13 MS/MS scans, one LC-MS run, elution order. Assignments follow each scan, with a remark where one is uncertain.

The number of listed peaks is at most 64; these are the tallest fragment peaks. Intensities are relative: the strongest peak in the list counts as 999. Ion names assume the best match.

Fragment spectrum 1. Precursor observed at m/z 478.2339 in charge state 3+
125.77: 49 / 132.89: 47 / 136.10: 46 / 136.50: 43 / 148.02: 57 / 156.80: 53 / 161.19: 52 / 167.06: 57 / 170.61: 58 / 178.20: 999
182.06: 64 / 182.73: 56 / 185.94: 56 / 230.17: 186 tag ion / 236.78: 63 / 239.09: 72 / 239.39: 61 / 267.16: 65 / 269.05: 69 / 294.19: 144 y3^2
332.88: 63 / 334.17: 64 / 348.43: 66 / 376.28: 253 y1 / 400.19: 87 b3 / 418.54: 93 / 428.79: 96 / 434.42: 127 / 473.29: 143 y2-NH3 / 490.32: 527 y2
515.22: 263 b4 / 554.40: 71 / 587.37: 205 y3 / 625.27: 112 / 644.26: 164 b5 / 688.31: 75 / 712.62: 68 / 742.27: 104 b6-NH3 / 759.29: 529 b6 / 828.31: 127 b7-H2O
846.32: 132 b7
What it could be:
* RNEDEDSPNK[+229.1629], very high, 99%

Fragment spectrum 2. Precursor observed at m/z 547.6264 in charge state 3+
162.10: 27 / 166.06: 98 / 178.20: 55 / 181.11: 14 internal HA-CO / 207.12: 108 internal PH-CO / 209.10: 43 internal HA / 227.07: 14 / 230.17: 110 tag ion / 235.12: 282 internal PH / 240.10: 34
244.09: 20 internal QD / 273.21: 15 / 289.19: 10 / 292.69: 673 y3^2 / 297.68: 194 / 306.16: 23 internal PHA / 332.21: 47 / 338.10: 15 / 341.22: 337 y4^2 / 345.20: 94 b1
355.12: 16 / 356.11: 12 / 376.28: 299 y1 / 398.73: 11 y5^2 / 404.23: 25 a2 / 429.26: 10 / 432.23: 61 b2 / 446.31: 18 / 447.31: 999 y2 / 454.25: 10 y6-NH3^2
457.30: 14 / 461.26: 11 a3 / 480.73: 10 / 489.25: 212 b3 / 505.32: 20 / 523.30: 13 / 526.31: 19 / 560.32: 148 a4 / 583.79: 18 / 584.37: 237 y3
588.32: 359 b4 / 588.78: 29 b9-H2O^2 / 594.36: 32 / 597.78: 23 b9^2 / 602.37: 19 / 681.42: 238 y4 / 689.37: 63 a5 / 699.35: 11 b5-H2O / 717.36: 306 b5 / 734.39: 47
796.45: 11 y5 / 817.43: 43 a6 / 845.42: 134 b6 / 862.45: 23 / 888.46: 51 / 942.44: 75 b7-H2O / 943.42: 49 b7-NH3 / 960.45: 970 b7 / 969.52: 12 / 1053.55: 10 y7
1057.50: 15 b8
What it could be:
* [+229.1629]-DSGVEQDPHAK[+229.1629], very high, 99%

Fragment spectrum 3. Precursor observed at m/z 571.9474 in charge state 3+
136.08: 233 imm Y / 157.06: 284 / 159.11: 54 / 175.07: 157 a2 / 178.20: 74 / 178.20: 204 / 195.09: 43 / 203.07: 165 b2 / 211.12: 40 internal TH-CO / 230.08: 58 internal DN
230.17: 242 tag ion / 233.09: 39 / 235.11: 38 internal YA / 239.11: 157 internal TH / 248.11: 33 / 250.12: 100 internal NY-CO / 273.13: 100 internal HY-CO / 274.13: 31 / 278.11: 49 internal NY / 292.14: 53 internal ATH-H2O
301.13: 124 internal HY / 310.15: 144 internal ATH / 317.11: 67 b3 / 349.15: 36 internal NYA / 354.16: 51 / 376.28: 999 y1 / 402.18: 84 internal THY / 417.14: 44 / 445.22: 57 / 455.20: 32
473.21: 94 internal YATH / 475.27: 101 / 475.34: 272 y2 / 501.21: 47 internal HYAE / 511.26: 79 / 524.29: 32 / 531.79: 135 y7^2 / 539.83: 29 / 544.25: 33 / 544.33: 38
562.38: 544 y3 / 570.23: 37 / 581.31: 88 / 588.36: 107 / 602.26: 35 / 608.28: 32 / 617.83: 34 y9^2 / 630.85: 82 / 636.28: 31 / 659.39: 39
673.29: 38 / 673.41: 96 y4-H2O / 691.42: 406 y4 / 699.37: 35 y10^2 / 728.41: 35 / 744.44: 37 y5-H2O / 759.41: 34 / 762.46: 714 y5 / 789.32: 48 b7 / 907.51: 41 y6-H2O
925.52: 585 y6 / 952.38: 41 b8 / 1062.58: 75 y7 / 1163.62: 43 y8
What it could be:
* SDNYATHYAESVK[+229.1629], very high, 99%

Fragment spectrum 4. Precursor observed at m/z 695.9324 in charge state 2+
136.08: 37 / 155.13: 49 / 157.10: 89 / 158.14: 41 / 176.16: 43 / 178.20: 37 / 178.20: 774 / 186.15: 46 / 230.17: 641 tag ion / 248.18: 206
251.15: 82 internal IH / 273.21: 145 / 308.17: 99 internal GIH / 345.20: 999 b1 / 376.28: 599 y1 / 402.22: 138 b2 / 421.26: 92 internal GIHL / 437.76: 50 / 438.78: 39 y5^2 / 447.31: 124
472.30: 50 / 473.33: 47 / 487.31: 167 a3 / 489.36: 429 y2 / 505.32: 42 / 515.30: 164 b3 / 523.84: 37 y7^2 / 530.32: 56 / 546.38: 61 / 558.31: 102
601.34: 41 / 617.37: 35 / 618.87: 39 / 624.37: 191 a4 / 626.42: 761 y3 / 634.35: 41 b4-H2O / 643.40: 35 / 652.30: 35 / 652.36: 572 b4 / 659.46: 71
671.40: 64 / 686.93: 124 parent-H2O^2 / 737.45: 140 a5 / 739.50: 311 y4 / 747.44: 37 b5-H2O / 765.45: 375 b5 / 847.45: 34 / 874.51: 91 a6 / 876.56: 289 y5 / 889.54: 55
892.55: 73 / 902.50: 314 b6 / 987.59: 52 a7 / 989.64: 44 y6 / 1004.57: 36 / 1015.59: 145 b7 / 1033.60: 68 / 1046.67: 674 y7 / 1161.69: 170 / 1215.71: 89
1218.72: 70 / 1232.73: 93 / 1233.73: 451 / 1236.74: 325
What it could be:
* [+229.1629]-N[+0.9840]GIHLHLK[+229.1629], very high, 99%

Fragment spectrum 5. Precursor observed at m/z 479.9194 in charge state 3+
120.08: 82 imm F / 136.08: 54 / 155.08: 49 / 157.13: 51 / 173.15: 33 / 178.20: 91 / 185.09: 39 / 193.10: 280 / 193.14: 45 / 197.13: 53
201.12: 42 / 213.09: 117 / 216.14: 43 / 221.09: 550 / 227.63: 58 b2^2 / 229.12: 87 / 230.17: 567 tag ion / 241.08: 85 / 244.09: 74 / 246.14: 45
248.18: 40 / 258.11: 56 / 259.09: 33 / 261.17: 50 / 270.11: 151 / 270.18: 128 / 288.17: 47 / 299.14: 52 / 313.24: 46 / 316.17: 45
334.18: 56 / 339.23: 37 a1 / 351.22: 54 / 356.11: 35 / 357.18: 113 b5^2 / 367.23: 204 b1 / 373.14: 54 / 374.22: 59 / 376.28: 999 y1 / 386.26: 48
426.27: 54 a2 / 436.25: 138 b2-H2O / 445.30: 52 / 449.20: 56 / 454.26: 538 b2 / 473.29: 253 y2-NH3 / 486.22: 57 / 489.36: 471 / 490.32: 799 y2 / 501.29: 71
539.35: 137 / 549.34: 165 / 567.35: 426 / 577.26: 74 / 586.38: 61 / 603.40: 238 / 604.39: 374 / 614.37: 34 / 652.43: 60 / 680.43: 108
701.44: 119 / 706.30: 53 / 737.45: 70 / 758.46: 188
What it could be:
* [+229.1629]-HSDGSFSNK[+229.1629] isolated at M+1, high, 85%
* [+229.1629]-HSDGSFSN[+0.9840]K[+229.1629], very low, 5%
Deamidation and a 13C precursor both add about 1 Da.

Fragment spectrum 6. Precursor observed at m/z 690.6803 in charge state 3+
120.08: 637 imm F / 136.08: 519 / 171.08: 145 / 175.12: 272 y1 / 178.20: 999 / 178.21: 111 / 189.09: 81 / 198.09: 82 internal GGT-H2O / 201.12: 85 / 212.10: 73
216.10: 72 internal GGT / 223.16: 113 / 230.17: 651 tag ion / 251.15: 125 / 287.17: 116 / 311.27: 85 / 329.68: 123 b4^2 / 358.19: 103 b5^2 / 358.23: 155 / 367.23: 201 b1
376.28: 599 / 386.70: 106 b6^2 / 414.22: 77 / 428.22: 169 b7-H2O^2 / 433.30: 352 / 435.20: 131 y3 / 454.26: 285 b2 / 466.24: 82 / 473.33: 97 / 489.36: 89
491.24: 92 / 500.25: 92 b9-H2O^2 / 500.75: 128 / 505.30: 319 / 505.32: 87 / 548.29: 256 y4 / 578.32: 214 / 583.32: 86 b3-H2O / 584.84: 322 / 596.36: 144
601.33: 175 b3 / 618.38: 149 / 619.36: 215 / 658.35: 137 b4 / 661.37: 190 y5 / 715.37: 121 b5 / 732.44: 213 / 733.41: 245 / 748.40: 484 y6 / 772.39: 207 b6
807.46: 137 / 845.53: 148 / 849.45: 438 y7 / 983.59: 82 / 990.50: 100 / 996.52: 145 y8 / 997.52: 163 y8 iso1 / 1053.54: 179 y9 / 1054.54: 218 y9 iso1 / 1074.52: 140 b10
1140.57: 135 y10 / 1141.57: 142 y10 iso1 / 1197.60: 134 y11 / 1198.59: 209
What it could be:
* [+229.1629]-HSFGGGTGSGFTSLLMER, very high, 99%

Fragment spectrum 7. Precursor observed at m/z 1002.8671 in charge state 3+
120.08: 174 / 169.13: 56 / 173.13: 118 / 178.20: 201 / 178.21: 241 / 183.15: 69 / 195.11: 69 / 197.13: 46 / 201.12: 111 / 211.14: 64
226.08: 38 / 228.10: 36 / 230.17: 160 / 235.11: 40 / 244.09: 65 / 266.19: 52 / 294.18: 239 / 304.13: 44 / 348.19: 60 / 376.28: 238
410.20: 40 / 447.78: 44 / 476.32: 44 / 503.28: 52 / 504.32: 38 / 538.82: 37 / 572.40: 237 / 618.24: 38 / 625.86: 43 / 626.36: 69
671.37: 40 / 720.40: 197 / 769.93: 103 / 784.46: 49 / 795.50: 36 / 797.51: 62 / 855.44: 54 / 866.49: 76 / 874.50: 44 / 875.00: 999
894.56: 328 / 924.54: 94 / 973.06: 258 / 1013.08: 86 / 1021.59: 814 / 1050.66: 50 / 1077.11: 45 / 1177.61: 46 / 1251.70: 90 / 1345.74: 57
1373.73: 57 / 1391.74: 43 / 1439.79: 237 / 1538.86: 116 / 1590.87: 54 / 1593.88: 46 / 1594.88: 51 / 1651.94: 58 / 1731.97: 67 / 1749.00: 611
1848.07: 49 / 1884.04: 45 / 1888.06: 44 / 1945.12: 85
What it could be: none found

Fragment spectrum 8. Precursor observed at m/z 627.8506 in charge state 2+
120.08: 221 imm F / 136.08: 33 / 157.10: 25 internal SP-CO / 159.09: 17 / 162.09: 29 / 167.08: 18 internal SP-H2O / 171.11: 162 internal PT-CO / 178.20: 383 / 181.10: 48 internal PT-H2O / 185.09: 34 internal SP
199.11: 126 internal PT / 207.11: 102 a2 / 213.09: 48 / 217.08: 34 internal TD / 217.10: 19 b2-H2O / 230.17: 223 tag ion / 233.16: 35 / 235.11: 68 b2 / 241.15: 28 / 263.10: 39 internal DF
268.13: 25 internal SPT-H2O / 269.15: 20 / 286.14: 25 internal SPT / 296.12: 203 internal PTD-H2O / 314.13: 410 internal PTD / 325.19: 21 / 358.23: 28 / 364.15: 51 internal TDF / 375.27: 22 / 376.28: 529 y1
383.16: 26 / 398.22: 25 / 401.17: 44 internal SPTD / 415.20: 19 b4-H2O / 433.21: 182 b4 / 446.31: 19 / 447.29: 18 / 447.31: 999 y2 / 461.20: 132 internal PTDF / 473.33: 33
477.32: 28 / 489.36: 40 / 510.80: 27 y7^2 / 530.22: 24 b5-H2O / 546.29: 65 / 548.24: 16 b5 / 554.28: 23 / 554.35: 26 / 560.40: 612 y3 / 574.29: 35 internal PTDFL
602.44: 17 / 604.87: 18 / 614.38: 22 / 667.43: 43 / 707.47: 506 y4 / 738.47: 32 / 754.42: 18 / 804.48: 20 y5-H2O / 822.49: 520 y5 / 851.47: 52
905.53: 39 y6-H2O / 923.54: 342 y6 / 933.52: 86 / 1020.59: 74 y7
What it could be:
* FSPTDFLAK[+229.1629], very high, 99%

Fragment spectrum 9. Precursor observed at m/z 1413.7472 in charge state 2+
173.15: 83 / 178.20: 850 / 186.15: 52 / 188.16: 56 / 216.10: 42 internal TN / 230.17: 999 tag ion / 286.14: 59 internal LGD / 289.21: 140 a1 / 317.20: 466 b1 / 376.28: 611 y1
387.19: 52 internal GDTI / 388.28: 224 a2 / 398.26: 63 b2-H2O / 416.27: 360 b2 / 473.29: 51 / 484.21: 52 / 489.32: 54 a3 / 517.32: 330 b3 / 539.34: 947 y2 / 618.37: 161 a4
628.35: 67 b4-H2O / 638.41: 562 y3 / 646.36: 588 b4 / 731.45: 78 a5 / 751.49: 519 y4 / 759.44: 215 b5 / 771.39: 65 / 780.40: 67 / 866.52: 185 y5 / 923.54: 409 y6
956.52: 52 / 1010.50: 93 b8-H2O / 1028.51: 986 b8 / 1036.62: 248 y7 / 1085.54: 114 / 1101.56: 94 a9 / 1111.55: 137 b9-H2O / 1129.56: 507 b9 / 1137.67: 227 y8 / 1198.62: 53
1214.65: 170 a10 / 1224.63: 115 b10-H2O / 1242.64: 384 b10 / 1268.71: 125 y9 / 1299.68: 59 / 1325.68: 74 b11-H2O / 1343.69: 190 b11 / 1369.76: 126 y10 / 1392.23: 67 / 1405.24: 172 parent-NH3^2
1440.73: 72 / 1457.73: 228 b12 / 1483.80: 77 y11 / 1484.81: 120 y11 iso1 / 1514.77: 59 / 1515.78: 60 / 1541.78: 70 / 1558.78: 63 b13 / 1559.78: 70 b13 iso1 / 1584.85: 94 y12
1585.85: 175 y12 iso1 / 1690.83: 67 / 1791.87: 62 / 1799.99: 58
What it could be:
* [+229.1629]-SVTELN[-17.0265]GDTITNTMTLGDIVYK[+229.1629], moderate, 70%

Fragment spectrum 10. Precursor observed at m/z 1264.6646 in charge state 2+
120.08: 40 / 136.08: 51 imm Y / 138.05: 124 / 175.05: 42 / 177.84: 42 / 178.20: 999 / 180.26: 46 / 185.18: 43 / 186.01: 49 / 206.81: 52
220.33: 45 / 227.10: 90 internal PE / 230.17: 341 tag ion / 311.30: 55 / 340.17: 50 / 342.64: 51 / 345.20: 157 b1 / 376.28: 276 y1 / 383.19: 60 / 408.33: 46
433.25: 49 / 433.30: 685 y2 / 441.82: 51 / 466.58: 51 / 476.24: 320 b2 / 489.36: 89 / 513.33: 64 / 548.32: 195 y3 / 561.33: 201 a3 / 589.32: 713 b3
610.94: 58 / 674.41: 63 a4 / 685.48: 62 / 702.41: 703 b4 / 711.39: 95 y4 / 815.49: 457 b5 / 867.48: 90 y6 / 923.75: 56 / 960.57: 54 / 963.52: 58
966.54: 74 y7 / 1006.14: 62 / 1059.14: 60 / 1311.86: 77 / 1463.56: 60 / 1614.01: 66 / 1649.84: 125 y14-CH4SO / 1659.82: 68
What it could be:
* [+229.1629]-DMIILPEM[+15.9949]VGSMVGVYN[+0.9840]GK[+229.1629], moderate, 70%
* [+229.1629]-DMIILPEMVGSM[+15.9949]VGVYN[+0.9840]GK[+229.1629], very low, 30%
The site of the modification is ambiguous.

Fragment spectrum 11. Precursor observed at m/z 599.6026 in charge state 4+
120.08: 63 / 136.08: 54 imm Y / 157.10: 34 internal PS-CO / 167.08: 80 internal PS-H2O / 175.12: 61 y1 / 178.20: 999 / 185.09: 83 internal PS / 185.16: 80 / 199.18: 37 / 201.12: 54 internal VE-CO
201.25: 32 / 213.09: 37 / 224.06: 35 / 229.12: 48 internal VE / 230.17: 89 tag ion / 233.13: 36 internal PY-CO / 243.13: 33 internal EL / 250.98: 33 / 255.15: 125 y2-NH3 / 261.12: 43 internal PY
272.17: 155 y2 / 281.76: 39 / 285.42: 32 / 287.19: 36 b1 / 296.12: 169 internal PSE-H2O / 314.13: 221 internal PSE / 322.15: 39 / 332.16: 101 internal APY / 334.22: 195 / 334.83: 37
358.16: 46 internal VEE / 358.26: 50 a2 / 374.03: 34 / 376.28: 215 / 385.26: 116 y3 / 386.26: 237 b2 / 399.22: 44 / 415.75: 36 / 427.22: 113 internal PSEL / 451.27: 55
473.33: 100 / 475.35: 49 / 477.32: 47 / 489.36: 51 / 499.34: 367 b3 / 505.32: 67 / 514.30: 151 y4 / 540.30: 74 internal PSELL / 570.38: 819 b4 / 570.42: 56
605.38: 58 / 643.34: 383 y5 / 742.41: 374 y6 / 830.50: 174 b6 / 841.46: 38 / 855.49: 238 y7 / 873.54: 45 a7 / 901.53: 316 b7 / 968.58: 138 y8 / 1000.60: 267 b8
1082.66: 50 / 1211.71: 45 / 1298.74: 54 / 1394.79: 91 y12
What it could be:
* [+229.1629]-GVLAPYAVPSELLLVEEIPR isolated at M+1, very high, 99%

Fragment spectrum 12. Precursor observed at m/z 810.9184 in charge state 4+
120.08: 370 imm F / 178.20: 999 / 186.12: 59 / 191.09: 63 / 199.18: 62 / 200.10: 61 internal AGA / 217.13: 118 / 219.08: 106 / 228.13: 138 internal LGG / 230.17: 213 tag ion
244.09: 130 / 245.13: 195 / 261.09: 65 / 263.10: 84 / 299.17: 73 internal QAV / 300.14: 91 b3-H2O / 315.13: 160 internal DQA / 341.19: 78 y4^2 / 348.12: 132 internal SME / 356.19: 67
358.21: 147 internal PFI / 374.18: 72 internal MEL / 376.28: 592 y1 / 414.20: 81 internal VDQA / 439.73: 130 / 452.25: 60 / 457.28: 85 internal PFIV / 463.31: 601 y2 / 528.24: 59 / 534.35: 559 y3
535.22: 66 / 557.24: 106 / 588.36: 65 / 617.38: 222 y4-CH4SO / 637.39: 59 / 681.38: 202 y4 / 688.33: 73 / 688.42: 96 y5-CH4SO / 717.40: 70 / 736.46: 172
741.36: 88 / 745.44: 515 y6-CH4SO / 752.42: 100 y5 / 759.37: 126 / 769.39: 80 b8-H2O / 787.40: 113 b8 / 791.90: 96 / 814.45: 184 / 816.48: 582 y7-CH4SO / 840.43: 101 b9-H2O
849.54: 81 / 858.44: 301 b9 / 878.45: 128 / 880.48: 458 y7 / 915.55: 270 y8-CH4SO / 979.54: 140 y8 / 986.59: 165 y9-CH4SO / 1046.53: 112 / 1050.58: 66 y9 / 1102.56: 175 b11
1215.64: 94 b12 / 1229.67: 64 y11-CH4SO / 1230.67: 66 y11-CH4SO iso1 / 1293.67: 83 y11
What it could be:
* VSMELGGLAPFIVFDSANVDQAVAGAM[+15.9949]ASK[+229.1629], high, 90%

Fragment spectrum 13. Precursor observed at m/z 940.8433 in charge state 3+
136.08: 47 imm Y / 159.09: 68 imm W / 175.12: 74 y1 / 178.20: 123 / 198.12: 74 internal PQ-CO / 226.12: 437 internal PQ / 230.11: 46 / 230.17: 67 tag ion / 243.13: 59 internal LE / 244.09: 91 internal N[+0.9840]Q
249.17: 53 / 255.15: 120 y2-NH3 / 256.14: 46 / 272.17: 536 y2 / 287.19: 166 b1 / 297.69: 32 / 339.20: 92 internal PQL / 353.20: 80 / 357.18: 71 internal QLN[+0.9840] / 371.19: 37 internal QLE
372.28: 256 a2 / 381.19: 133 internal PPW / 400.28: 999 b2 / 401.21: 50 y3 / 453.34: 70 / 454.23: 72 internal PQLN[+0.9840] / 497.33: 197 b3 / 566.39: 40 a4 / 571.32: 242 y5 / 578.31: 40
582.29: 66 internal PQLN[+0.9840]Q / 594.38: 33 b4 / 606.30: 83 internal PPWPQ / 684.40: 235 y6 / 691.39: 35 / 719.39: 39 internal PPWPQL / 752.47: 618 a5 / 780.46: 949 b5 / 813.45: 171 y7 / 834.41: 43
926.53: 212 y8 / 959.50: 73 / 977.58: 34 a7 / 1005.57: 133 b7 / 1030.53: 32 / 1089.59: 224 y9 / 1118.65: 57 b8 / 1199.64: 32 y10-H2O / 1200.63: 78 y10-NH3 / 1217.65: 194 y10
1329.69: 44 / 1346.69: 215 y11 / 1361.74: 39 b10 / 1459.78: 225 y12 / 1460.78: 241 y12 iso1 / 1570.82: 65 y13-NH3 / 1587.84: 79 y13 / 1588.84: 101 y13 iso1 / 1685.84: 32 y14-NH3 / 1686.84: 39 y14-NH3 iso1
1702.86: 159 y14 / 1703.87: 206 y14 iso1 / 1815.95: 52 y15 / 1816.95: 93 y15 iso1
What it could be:
* [+229.1629]-GLPPWPQLN[+0.9840]QLEQYLEIGLEPR, high, 95%

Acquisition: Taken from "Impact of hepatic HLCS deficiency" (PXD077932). Sample: Mus musculus. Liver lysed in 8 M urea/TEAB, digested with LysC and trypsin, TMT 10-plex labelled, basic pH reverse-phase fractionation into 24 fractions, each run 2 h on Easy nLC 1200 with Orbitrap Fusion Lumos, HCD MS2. The sample: run type: fraction series; material: liver; genotype: Hlcs floxed; time: 24 h fasted; tmt mix: eGFP-injected control and iCre-injected Hlcs liver knockout; fraction: 7. The digestion used trypsin. Instrument used: Orbitrap Fusion Lumos. Fragmentation used: HCD.